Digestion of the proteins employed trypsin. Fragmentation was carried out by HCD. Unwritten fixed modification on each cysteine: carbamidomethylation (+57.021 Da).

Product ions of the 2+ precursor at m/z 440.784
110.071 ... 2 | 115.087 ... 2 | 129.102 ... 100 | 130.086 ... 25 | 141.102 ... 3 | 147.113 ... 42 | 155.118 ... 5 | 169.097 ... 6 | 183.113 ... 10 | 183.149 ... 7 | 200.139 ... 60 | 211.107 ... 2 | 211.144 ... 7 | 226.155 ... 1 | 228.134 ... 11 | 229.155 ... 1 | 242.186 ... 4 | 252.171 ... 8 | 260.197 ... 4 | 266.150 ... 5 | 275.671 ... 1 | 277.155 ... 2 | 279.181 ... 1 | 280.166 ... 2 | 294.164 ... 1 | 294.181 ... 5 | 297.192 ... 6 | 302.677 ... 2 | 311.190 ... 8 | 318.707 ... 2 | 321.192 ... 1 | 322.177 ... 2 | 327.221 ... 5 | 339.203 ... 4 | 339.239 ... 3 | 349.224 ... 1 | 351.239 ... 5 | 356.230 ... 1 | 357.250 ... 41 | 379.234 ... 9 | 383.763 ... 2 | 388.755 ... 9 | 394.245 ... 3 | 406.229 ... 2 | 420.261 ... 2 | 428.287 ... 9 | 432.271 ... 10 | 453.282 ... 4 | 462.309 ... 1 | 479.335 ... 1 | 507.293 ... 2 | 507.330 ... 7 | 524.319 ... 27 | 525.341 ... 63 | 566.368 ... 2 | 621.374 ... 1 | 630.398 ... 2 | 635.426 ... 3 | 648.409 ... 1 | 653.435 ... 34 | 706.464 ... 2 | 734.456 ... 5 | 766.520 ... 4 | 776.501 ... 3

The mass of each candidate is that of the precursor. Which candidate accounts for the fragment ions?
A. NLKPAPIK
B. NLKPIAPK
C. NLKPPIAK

It's A: NLKPAPIK. Count of matched b and y ions: 16 for A, 12 for B and 12 for C.

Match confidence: 0.99
Explained peaks: 129.10: y(1)-H2O+ | 130.09: y(1)-NH3+ | 141.10: int PA-CO | 147.11: y(1)+ | 169.10: int PA | 183.15: int PI-CO | 200.14: a(2)+ | 211.11: b(2)-NH3+ | 211.14: int PI | 226.16: int KP | 228.13: b(2)+ | 242.19: y(2)-H2O+ | 260.20: y(2)+ | 266.15: int PAP | 297.19: int KPA | 302.68: b(6)-NH3++ | 311.19: b(6)++ | 318.71: y(6)-NH3++ | 327.22: y(6)++ | 339.20: b(3)-NH3+ | 339.24: y(3)-H2O+ | 356.23: b(3)+ | 357.25: y(3)+ | 379.23: int PAPI | 383.76: y(7)++ | 394.25: int KPAP | 428.29: y(4)+ | 432.27: precursor-NH3++ | 453.28: b(4)+ | 507.29: b(5)-NH3+ | 524.32: b(5)+ | 525.34: y(5)+ | 621.37: b(6)+ | 653.44: y(6)+ | 706.46: a(7)+ | 734.46: b(7)+ | 766.52: y(7)+